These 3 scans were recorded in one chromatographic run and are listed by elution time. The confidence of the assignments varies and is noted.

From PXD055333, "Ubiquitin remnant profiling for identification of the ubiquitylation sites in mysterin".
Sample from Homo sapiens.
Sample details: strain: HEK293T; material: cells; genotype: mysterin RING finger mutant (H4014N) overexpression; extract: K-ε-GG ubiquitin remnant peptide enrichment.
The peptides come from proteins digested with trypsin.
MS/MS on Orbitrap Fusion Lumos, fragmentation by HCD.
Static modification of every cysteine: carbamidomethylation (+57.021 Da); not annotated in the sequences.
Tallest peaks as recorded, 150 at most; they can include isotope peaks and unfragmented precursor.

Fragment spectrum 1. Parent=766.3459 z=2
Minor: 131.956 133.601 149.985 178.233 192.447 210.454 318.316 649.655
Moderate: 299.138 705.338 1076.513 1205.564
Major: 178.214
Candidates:
1. YYEEK[GG]GVQMDR (confidence 90%)
Calculated mass: 1530.6773 Da
Bonds covered: 3 of 10
Labelled peaks:
705.338: y6
1076.513: y8
1205.564: y9
299.138: a2

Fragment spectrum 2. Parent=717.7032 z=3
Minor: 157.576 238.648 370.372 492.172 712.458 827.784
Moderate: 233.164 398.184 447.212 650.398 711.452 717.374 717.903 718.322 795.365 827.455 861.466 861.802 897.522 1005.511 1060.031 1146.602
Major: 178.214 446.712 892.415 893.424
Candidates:
1. LETK[GG]SLSSSVLPPSYASDR (confidence 60%)
Labelled peaks:
795.365: y7
398.184: y7^2+
892.415: y8
446.712: y8^2+
1146.602: b10
447.212: y8^2+ 13C
893.424: y8 13C

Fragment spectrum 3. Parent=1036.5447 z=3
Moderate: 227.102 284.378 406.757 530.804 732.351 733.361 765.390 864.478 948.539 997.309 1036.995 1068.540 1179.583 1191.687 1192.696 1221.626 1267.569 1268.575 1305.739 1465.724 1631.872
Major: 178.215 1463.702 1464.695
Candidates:
1. LPIPESQVITINPELPVEEAAEDYAK[GG]K (confidence 60%)
Labelled peaks:
1267.569: y10
1463.702: y12
732.351: y12^2+
864.478: b8
1191.687: b11
1305.739: b12
1192.696: b11 13C
1268.575: y10 13C
1464.695: y12 13C